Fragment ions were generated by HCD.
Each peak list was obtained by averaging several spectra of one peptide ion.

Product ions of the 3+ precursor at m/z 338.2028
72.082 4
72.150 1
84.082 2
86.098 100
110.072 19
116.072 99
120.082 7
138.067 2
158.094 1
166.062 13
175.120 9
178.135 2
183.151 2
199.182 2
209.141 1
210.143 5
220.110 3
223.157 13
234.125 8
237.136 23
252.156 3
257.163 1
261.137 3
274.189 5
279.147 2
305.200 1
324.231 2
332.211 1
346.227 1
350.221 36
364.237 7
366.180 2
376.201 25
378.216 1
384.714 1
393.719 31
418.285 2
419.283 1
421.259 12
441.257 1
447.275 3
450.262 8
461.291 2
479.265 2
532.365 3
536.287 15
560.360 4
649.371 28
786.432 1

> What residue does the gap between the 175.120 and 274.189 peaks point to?
The distance between the peaks is 99.069, which fits the residue mass of valine (V), 99.068.

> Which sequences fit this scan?
LLHIDFVR (confident, 99%)

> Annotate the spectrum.
- y1, 175.120
- y2, 274.189
- y3, 421.259
- y4, 536.287
- y5, 649.371
- y6, 786.432
- y6 2+, 393.719
- y7 2+, 450.262
- b3, 364.237
- y1-NH3, 158.094
- y2-NH3, 257.163
- y6-H2O 2+, 384.714
- y7-H2O 2+, 441.257
- b3-H2O, 346.227
- a2, 199.182
- int. HID, 366.180
- int. LHID, 479.265
- immonium V, 72.082
- immonium L/I, 86.098
- immonium H, 110.072
- immonium F, 120.082

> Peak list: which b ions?
b3.

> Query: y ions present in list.
y1, y2, y3, y4, y5, y6 and y7.

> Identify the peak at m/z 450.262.
The ion at m/z 450.262 is y7 2+, corresponding to the last 7 residues (LHIDFVR), charge 2+.